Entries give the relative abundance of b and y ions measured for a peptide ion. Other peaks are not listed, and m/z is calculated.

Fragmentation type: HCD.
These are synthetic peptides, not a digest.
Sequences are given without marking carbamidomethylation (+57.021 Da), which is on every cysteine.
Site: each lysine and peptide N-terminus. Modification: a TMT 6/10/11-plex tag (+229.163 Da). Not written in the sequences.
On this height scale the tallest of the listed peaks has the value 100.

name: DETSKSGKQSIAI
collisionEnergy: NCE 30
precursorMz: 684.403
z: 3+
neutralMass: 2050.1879
mz: [203.139, 345.197, 474.240, 510.292, 553.808, 575.287, 582.319, 695.445, 738.961, 760.948, 789.485, 854.006, 868.493, 945.593, 1032.625]
intensity: [15, 100, 46, 38, 46, 15, 15, 15, 23, 8, 46, 46, 8, 8, 15]
label: ["y2", "b1", "b2", "b5 2+", "b6 2+", "b3", "b7 2+", "y9 2+", "y10 2+", "b8 2+", "y11 2+", "y12 2+", "b10 2+", "y7", "y8"]

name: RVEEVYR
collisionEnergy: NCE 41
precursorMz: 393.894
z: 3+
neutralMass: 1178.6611
mz: [175.119, 193.639, 307.695, 338.182, 372.216, 437.251, 566.293, 614.382, 695.336, 743.425, 794.404]
intensity: [100, 37, 49, 49, 65, 43, 32, 4, 26, 15, 22]
label: ["y1", "b1 2+", "b3 2+", "y2", "b4 2+", "y3", "y4", "b3", "y5", "b4", "y6"]

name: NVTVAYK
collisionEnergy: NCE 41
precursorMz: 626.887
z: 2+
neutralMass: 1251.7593
mz: [344.213, 376.276, 443.282, 539.339, 544.329, 610.376, 643.398, 709.445, 714.435, 810.492, 877.498, 909.561]
intensity: [100, 55, 49, 50, 75, 60, 42, 28, 46, 44, 9, 15]
label: ["b1", "y1", "b2", "y2", "b3", "y3", "b4", "y4", "b5", "y5", "b6", "y6"]

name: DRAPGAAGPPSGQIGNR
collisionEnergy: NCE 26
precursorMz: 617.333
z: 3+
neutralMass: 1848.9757
mz: [175.119, 251.153, 286.671, 345.197, 346.183, 363.708, 399.227, 414.720, 434.746, 459.267, 463.256, 491.757, 511.783, 560.309, 632.336, 639.831, 644.347, 696.365, 731.379, 752.907, 753.400, 781.418, 828.432, 838.439, 868.484, 925.485, 1278.655]
intensity: [12, 6, 10, 4, 5, 3, 7, 5, 14, 3, 100, 15, 37, 4, 4, 5, 7, 22, 8, 17, 19, 6, 38, 18, 9, 35, 5]
label: ["y1", "b2 2+", "b3 2+", "b1", "y3", "b5 2+", "b6 2+", "y8 2+", "b7 2+", "y4", "b8 2+", "y10 2+", "b9 2+", "b10 2+", "b12 2+", "y14 2+", "y6", "b13 2+", "y7", "b14 2+", "y16 2+", "b15 2+", "y8", "b16 2+", "b7", "y9", "y14"]

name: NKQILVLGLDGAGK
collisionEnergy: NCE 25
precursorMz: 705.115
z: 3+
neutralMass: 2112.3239
mz: [338.695, 351.239, 376.276, 395.237, 415.268, 423.748, 433.297, 471.810, 480.290, 504.334, 528.352, 529.824, 561.356, 577.887, 634.429, 662.939, 676.383, 719.482, 776.995, 789.467, 805.506, 841.024, 846.488, 869.535, 942.614, 959.572, 1055.698, 1058.641, 1154.766, 1171.725, 1267.850, 1324.872]
intensity: [1, 2, 7, 1, 5, 2, 34, 18, 7, 11, 35, 1, 52, 79, 100, 59, 52, 62, 90, 16, 22, 51, 58, 9, 3, 29, 3, 10, 7, 6, 3, 3]
label: ["y5 2+", "b2 2+", "y1", "y6 2+", "b3 2+", "y7 2+", "y2", "b4 2+", "y8 2+", "y3", "b5 2+", "y9 2+", "y4", "b6 2+", "b7 2+", "b8 2+", "y5", "b9 2+", "b10 2+", "y6", "b11 2+", "b12 2+", "y7", "b13 2+", "b4", "y8", "b5", "y9", "b6", "y10", "b7", "b8"]

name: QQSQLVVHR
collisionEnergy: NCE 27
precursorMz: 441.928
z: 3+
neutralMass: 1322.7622
mz: [156.593, 175.119, 206.127, 255.661, 312.178, 358.229, 411.246, 486.287, 510.315, 573.319, 623.399, 701.378, 751.457, 814.462]
intensity: [6, 32, 13, 16, 23, 20, 89, 50, 100, 24, 70, 68, 12, 21]
label: ["y2 2+", "y1", "y3 2+", "y4 2+", "y2", "b1", "y3", "b2", "y4", "b3", "y5", "b4", "y6", "b5"]

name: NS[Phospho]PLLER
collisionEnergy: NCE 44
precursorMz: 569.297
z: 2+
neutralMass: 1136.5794
mz: [175.119, 304.162, 344.213, 417.246, 511.211, 530.330, 627.382, 721.348, 834.432]
intensity: [100, 12, 36, 10, 8, 3, 51, 7, 1]
label: ["y1", "y2", "b1", "y3", "b2", "y4", "y5", "b4", "b5"]

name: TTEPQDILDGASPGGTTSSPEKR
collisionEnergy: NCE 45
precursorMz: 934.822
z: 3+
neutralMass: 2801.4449
mz: [175.119, 266.692, 331.218, 379.740, 432.266, 532.377, 561.308, 596.330, 658.361, 673.367, 758.472, 786.419, 845.504, 901.446, 932.536, 1014.531, 1033.584, 1134.632, 1242.641, 1248.675, 1345.727, 1432.759, 1560.818]
intensity: [13, 5, 22, 1, 23, 15, 100, 2, 7, 7, 10, 10, 5, 85, 4, 8, 6, 3, 4, 5, 13, 3, 3]
label: ["y1", "y2 2+", "b1", "y4 2+", "b2", "y2", "b3", "y9 2+", "b4", "y11 2+", "y4", "b5", "y5", "b6", "y6", "b7", "y7", "y8", "b9", "y10", "y11", "y12", "y14"]